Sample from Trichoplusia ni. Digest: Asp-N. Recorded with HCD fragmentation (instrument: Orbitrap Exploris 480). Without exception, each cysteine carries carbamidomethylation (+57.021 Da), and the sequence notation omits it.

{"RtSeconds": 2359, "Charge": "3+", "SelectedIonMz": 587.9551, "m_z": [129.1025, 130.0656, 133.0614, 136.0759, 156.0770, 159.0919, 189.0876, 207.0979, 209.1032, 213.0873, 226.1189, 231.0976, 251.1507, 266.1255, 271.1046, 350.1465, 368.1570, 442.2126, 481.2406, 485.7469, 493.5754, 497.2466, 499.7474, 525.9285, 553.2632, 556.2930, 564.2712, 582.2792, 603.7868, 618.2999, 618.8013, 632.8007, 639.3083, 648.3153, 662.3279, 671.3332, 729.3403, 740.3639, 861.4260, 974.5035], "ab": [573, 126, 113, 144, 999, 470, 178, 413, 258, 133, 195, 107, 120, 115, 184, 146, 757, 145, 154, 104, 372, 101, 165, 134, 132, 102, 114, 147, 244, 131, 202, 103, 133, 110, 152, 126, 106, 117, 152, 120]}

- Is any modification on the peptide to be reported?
  Modifications to report: none.

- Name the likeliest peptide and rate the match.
  WPHAHLHHQHLPDH, near certain

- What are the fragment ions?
  156.0770 → y1
368.1570 → y3
159.0919 → imm. W
493.5754 → y12(3+)
209.1032 → int(HA)
271.1046 → y2
499.7474 → b8-H2O(2+)
481.2406 → y4
662.3279 → y11-H2O(2+)
861.4260 → b7-H2O
582.2792 → precursor-NH3(3+)
350.1465 → y3-H2O
442.2126 → y7(2+)
525.9285 → y13(3+)
213.0873 → int(PD)
618.2999 → y5
671.3332 → y11(2+)
251.1507 → int(HL)
266.1255 → b2-H2O
564.2712 → b9-NH3(2+)
632.8007 → b10-NH3(2+)